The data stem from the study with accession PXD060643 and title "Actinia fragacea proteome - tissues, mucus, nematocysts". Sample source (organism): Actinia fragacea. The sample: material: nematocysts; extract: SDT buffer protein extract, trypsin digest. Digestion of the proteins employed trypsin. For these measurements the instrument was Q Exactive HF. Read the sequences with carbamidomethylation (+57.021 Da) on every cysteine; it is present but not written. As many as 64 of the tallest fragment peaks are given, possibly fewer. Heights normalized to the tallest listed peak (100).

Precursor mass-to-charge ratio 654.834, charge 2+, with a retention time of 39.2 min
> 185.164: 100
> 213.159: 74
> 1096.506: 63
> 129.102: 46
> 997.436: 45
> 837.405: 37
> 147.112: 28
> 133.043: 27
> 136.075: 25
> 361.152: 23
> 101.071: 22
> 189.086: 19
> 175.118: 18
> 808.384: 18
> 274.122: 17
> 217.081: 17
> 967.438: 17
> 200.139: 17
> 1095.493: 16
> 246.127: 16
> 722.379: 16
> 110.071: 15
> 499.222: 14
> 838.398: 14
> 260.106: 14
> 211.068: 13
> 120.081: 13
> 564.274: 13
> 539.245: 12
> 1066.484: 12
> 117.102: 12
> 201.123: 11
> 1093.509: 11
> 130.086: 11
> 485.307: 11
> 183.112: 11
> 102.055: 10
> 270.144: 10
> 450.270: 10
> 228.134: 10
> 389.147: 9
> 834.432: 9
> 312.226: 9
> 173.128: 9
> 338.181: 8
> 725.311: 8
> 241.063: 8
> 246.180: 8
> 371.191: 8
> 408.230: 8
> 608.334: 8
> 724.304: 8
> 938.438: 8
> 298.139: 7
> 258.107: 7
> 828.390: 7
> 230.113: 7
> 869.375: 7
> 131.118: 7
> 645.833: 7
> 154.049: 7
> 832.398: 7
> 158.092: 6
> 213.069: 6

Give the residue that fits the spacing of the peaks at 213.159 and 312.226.
Spacing 99.067 -> valine (V), residue mass 99.068.

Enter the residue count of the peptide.
12 residues in total.

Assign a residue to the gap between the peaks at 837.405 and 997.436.
The residue mass of cysteine (C) with carbamidomethylation is 160.031, which matches the gap of 160.031.

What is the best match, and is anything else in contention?
VIVCDNGTGFVK (almost certain)

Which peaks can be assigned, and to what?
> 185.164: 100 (a2)
> 213.159: 74 (b2)
> 1096.506: 63 (y10)
> 129.102: 46 (y1-H2O)
> 997.436: 45 (y9)
> 837.405: 37 (y8)
> 147.112: 28 (y1)
> 133.043: 27 (imm. C(cam))
> 136.075: 25 (n/a)
> 361.152: 23 (n/a)
> 101.071: 22 (n/a)
> 189.086: 19 (n/a)
> 175.118: 18 (n/a)
> 808.384: 18 (n/a)
> 274.122: 17 (n/a)
> 217.081: 17 (n/a)
> 967.438: 17 (n/a)
> 200.139: 17 (n/a)
> 1095.493: 16 (n/a)
> 246.127: 16 (n/a)
> 722.379: 16 (y7)
> 110.071: 15 (n/a)
> 499.222: 14 (y9^2)
> 838.398: 14 (n/a)
> 260.106: 14 (int VC)
> 211.068: 13 (n/a)
> 120.081: 13 (imm. F)
> 564.274: 13 (n/a)
> 539.245: 12 (n/a)
> 1066.484: 12 (n/a)
> 117.102: 12 (n/a)
> 201.123: 11 (n/a)
> 1093.509: 11 (n/a)
> 130.086: 11 (y1-NH3)
> 485.307: 11 (n/a)
> 183.112: 11 (n/a)
> 102.055: 10 (n/a)
> 270.144: 10 (n/a)
> 450.270: 10 (y4)
> 228.134: 10 (n/a)
> 389.147: 9 (n/a)
> 834.432: 9 (n/a)
> 312.226: 9 (b3)
> 173.128: 9 (n/a)
> 338.181: 8 (n/a)
> 725.311: 8 (n/a)
> 241.063: 8 (n/a)
> 246.180: 8 (y2)
> 371.191: 8 (n/a)
> 408.230: 8 (n/a)
> 608.334: 8 (y6)
> 724.304: 8 (n/a)
> 938.438: 8 (n/a)
> 298.139: 7 (n/a)
> 258.107: 7 (n/a)
> 828.390: 7 (n/a)
> 230.113: 7 (n/a)
> 869.375: 7 (n/a)
> 131.118: 7 (n/a)
> 645.833: 7 (prec-H2O^2)
> 154.049: 7 (n/a)
> 832.398: 7 (n/a)
> 158.092: 6 (n/a)
> 213.069: 6 (n/a)

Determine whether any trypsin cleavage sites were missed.
None present.